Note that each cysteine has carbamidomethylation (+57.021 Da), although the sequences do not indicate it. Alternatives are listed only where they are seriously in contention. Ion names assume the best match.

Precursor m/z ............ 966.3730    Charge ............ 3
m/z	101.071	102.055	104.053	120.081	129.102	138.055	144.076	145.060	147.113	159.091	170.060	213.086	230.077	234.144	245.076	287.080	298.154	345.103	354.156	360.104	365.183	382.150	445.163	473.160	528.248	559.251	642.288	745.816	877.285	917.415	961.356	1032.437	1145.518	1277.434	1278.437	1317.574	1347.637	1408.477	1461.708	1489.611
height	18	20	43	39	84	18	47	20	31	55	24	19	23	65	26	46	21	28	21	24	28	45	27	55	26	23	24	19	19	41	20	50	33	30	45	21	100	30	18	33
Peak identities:
* 147.113 = y1
* 234.144 = y2
* 365.183 = y3
* 528.248 = y4
* 642.288 = y5
* 917.415 = y7
* 1032.437 = y8
* 1145.518 = y9
* 1317.574 = y11
* 1489.611 = y13
* 559.251 = b4
* 1277.434 = b10
* 1408.477 = b11
* 129.102 = y1-H2O
* 298.154 = b2-NH3
* 230.077 = int N(deam)GG
* 245.076 = int DE
* 345.103 = int N(deam)GGD
* 360.104 = int DED
* 101.071 = immonium Q
* 102.055 = immonium E
* 104.053 = immonium M
* 120.081 = immonium F
* 159.091 = immonium W
* 1278.437 = b10 iso1
Candidate: WKDEDEDEDDMN(deam)GGDLDFQNYMSK
Conf.: high
Could also be: none found
Mods: deamidation on N12
Calculated mass: 2896.0964 Da
Explained intensity: 63%
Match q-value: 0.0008
Stretches of unproven order: W1-E4, D5-D10, N12-G13, G14-D15, F18-Q19

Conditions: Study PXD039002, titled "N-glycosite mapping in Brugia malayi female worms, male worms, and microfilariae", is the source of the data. The biological source of the sample is Brugia malayi. Protein digestion was performed with trypsin. Measurements were performed with Q Exactive as the instrument.